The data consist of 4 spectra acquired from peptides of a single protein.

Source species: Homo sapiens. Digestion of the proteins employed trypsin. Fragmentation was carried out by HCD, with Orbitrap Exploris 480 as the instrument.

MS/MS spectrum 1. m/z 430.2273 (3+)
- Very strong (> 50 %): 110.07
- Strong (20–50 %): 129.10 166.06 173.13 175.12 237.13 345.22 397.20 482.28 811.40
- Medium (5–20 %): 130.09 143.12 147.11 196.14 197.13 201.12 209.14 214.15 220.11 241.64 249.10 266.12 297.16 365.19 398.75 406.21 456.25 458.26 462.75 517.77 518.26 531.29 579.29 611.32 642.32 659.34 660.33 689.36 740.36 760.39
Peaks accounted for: y_1 +R 175.12, y_3 +GL 345.22, y_4 +H 482.28, y_4²⁺ 241.64, y_5 +E 611.32, y_6 +E 740.36, y_7 +A 811.40, y_7²⁺ 406.21, y_8²⁺ +I 462.75, y_10³⁺ +HQ 397.20, b_2 +VH 237.13, b_3 +Q 365.19, y_5-H2O²⁺ 297.16, y_9-H2O²⁺ 517.77, y_9-NH3²⁺ 518.26, a_2 209.14, internal HQ 266.12, immonium H 110.07
Likeliest peptide: VHQIAEEHGLR
Confidence in the match: 0.99

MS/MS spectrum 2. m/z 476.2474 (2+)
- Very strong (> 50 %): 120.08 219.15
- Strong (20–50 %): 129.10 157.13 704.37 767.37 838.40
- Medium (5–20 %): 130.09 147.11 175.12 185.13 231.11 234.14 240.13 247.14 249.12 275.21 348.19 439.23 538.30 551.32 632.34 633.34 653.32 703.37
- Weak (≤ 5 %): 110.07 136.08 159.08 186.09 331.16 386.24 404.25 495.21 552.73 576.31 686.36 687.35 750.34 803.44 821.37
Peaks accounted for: y_1 +R 175.12, y_3 +TY 439.23, y_4 +V 538.30, y_5 +D 653.32, y_6 +N 767.37, y_7 +A 838.40, b_2 +LA 185.13, y_6-NH3 750.34, y_7-NH3 821.37, a_2 157.13, immonium Y 136.08
Likeliest peptide: LANDVTYR
Confidence in the match: 0.99

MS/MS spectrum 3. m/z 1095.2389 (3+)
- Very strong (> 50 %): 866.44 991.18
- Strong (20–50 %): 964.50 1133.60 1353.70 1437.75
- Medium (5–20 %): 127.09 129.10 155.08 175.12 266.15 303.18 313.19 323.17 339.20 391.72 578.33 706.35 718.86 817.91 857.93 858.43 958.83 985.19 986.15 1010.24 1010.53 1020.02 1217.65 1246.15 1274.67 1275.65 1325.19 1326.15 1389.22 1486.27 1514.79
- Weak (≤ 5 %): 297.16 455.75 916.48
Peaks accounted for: y_1 +R 175.12, y_2 +Q 303.18, y_6²⁺ 391.72, y_7²⁺ +Q 455.75, y_12²⁺ 718.86, y_14²⁺ +PT 817.91, y_15²⁺ +P 866.44, y_17²⁺ +PV 964.50, y_20²⁺ +PLQ 1133.60, y_22²⁺ +PA 1217.65, y_23²⁺ +G 1246.15, y_24²⁺ +G 1274.67, y_25²⁺ +T 1325.19, y_26²⁺ +G 1353.70, y_27²⁺ +A 1389.22, y_28²⁺ +P 1437.75, y_29²⁺ +P 1486.27, y_30²⁺ +G 1514.79, b_4 313.19, b_7 +PPA 578.33, y_15-NH3²⁺ 857.93, y_18-NH3²⁺ 1020.02, internal GP-CO 127.09, internal GP 155.08, internal PPA 266.15, internal PAQ 297.16, internal QPP 323.17, internal PLQ 339.20, y_15-NH3²⁺ iso1 858.43
Likeliest peptide: AALGPPAGTGGPAPLQPVPPTPAQTEQPPREQR
Confidence in the match: 0.99

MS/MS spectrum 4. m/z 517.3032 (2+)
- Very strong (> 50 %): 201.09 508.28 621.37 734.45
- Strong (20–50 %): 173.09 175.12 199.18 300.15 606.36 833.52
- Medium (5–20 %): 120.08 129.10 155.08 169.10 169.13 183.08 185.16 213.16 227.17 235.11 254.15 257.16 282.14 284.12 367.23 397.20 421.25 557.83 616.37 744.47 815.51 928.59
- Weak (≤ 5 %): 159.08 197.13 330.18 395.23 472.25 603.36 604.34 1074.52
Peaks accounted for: y_1 +R 175.12, y_3 +FV 421.25, y_4 +S 508.28, y_5 +L 621.37, y_6 +I 734.45, y_7 +V 833.52, b_2 +EA 201.09, b_3 +V 300.15, y_2-NH3 257.16, y_5-H2O 603.36, y_5-NH3 604.34, y_7-H2O 815.51, b_2-H2O 183.08, b_3-H2O 282.14, b_4-H2O 395.23, a_2 173.09, internal VI-CO 185.16, internal IL-CO 199.18, internal VI 213.16, internal IL 227.17, internal SF 235.11, immonium F 120.08
Likeliest peptide: EAVILSFVR
Confidence in the match: 0.99

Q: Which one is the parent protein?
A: DNA-binding protein SMUBP-2 (IGHMBP2, P38935).

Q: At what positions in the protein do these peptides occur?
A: LANDVTYR (139-146), EAVILSFVR (573-581), VHQIAEEHGLR (758-768), AALGPPAGTGGPAPLQPVPPTPAQTEQPPREQR (791-823).

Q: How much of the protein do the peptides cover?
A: 61/993 residues (6%).